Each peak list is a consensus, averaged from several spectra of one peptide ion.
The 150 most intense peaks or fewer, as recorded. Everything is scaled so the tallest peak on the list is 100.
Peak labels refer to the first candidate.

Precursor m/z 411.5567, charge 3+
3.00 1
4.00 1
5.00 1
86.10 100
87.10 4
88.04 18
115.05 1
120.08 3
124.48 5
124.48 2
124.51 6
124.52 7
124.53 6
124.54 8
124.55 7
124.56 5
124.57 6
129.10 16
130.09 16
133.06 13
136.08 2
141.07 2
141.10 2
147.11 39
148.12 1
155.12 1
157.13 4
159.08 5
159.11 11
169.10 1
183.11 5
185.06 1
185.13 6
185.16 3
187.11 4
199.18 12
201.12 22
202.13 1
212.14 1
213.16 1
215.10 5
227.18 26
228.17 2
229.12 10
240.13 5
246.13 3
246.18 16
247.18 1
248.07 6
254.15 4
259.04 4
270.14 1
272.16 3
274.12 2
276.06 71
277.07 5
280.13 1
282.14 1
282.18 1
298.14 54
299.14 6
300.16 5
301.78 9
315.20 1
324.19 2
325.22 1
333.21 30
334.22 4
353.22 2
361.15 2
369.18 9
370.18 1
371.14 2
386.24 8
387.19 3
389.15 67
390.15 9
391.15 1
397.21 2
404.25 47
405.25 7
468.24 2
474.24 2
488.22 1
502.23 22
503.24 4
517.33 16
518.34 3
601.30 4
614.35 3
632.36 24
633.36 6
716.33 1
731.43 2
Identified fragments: y1 (147.11) | y2 (246.18) | y3 (333.21) | y4 (404.25) | y5 (517.33) | y6 (632.36) | y7 (731.43) | y8+++ (282.18) | b2 (276.06) | b3 (389.15) | b4 (502.23) | b5 (601.30) | b6 (716.33) | y1-H2O (129.10) | y1-NH3 (130.09) | y2-H2O (228.17) | y3-H2O (315.20) | y4-H2O (386.24) | y6-H2O (614.35) | b3-H2O (371.14) | a1 (88.04) | a2 (248.07) | a3 (361.15) | a4 (474.24) | int(AS-H2O) (141.07) | int(LA-CO) (157.13) | int(AS) (159.08) | int(SV-CO) (159.11) | int(SV-H2O) (169.10) | int(LA) (185.13) | int(LV-CO) (185.16) | int(SV) (187.11) | int(IL-CO) (199.18) | int(DL-CO) (201.12) | int(LV) (213.16) | int(VD) (215.10) | int(IL) (227.18) | int(DL) (229.12) | int(C(+57.02)I-CO) (246.13) | int(LAS-H2O) (254.15) | int(LAS) (272.16) | int(C(+57.02)I) (274.12) | int(DLA) (300.16) | int(DLAS) (387.19) | Imm-L/I (86.10) | Imm-L/I isotope (87.10) | y1 isotope (148.12) | int(DL-CO) isotope (202.13) | y2 isotope (247.18) | b2 isotope (277.07) | y3 isotope (334.22) | b3 isotope (390.15) | y4 isotope (405.25) | b4 isotope (503.24) | y5 isotope (518.34) | y6 isotope (633.36)
Matches:
#1 DC(+57.02)ILVDLASVK: 99%
Elemental formula: C53H93N13O18S
Explained intensity: 79%
Bonds covered: 9 of 10
Organism: Escherichia coli
Order not fixed by the main ion series: D1-C2

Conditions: The sample was taken from Escherichia coli. The spectra were recorded with HCD fragmentation.